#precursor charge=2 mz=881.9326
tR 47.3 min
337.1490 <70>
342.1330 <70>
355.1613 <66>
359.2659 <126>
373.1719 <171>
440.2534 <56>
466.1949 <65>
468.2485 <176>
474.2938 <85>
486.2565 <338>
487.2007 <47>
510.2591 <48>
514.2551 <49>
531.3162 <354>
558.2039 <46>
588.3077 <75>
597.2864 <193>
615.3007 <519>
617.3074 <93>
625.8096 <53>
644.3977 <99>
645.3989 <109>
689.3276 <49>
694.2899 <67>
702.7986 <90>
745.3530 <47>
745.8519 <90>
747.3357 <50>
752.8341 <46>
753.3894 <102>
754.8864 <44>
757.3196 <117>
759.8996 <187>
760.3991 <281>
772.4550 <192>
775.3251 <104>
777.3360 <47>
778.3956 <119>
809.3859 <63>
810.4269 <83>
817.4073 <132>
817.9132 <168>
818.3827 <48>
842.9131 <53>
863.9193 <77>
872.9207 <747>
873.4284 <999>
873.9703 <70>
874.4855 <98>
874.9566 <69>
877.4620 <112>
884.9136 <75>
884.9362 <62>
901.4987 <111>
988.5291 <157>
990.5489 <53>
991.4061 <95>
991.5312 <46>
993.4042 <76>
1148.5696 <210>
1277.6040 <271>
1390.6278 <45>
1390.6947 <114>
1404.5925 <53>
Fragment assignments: y3+ +LVK = 359.2659, y4+ +D = 474.2938, y5+ +G = 531.3162, y6+ +L = 644.3977, y7+ +Q = 772.4550, y8+ +E = 901.4987, y9+ +S = 988.5291, y10+ +C[+57.0215] = 1148.5696, y11+ +E = 1277.6040, y12+ +L = 1390.6947, y13++ +K = 759.8996, y14++ +D = 817.4073, b3+ +EDK = 373.1719, b4+ +L = 486.2565, b5+ +E = 615.3007, b6+ +C[+57.0215] = 775.3251, b8+ +SE = 991.4061, b12+ = 1404.5925, b12++ = 702.7986, b3-H2O+ = 355.1613, b4-H2O+ = 468.2485, b5-H2O+ = 597.2864, b6-H2O+ = 757.3196, b8-H2O++ = 487.2007, b12-NH3++ = 694.2899, a6+ = 747.3357, precursor-H2O++ = 872.9207, precursor-NH3++ = 873.4284, y13++ M+1 = 760.3991, y14++ M+1 = 817.9132
Peptide matches:
- EDKLEC[+57.0215]SEQLGDLVK (confidence 99%)
Modifications: carbamidomethylation on C6; Chemical formula: C73H123N19O29S; Mass error: +2.9 ppm; Share of listed intensity explained: 73%; Backbone bonds with an ion: 12 of 14

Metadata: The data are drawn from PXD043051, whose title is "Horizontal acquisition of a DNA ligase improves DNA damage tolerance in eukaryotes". The sample was taken from Adineta vaga. The sample: material: whole animal soluble protein extract. Cleaved with trypsin. Mass spectrometer: timsTOF Pro.